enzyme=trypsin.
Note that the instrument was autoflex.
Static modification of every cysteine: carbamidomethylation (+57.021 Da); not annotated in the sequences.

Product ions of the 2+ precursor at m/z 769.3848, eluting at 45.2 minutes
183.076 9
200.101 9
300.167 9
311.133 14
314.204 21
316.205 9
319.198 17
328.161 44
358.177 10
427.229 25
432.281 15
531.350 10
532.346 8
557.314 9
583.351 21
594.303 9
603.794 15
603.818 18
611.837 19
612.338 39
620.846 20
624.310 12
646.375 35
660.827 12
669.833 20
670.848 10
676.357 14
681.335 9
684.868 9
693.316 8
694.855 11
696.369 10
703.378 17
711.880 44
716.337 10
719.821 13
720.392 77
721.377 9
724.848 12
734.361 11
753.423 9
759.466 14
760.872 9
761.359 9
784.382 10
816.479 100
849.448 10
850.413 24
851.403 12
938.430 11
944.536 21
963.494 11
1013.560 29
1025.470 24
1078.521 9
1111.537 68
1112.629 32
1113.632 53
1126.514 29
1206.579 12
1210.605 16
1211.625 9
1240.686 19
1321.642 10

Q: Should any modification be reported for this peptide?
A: Yes - phosphorylation on S5.

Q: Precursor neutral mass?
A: Applying (m/z − 1.00728) × 2 yields 1536.755 Da.

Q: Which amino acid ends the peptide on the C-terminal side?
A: Lysine, written K.

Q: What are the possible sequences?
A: AQQVS(ph)QGLDVLTAK [firm, 99%]

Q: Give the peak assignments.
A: 816.479 y(8); 720.392 p-H3PO4^2; 1111.537 y(10); 328.161 b(3); 646.375 y(6); 1112.629 y(11)-H3PO4; 1013.560 y(10)-H3PO4; 427.229 b(4); 944.536 y(9); 314.204 internal VLT; 620.846 y(12)-H3PO4^2; 669.833 y(12)^2; 1240.686 y(12)-H3PO4; 319.198 y(3); 1210.605 y(11); 432.281 y(4); 311.133 b(3)-NH3; 759.466 y(7); 624.310 b(6)-H3PO4; 660.827 y(12)-H2O^2; 531.350 y(5); 1321.642 y(12)-NH3; 760.872 p-NH3^2; 300.167 a(3); 681.335 b(7)-H3PO4; 684.868 y(13)-H3PO4^2; 200.101 b(2); 183.076 b(2)-NH3